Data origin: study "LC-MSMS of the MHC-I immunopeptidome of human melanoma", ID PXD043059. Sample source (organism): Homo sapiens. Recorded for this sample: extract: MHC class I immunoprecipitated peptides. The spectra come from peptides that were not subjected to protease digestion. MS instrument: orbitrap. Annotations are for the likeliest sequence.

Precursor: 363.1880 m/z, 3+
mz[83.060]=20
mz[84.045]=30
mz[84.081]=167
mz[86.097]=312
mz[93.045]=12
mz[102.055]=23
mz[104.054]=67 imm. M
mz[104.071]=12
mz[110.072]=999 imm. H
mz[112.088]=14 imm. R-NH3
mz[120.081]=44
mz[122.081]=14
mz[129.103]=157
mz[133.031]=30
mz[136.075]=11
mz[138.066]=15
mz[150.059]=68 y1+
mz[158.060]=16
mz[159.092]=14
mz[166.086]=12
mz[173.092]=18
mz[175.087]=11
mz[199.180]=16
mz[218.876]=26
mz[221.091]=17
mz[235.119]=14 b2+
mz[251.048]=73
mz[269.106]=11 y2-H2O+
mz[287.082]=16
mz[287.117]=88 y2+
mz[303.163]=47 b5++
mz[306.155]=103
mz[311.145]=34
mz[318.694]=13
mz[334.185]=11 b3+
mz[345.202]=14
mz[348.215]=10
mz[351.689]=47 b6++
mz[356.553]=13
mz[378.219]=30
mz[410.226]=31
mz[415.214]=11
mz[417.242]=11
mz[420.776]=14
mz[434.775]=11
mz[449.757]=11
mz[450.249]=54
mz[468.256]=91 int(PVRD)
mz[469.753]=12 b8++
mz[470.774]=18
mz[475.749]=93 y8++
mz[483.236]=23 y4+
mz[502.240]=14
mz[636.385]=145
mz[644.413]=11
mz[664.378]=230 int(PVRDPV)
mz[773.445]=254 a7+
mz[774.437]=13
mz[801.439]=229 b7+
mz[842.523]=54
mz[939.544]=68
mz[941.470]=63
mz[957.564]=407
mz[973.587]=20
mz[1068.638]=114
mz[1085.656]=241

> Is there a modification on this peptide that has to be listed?
No modifications to list.

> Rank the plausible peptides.
HPVRDPVHM
Match probability: 0.99